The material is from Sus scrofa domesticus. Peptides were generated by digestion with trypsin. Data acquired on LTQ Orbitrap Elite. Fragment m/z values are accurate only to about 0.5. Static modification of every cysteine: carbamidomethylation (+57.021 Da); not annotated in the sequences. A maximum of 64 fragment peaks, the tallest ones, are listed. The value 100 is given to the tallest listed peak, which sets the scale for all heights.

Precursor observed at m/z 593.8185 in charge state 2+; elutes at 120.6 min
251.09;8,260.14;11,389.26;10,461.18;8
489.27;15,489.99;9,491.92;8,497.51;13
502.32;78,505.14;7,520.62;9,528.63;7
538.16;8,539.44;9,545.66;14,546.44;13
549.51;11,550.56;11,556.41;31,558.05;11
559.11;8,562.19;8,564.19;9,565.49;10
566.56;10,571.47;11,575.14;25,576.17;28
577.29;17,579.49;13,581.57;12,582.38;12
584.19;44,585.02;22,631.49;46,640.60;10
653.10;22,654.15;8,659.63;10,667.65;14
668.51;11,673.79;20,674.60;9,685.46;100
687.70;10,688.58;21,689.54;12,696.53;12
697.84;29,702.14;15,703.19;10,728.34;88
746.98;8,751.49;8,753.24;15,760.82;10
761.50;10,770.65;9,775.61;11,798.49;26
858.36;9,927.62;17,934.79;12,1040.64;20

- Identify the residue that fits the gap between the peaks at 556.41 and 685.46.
  Difference 129.05, in line with glutamate (E) (residue mass 129.04).

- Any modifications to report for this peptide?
  No modifications to list.

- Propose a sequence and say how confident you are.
  TVQNLEIELQ
Assignment confidence: high
Competing matches: none

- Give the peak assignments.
  - y2, 260.14
- y3, 389.26
- y4, 502.32
- y5, 631.49
- b5, 556.41
- b6, 685.46
- b7, 798.49
- b8, 927.62
- b9, 1040.64

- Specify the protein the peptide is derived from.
  IF rod domain-containing protein (LOC110255312, A0A8D0XUC6), residues 383 to 392 (other genes whose proteins hold it: 10).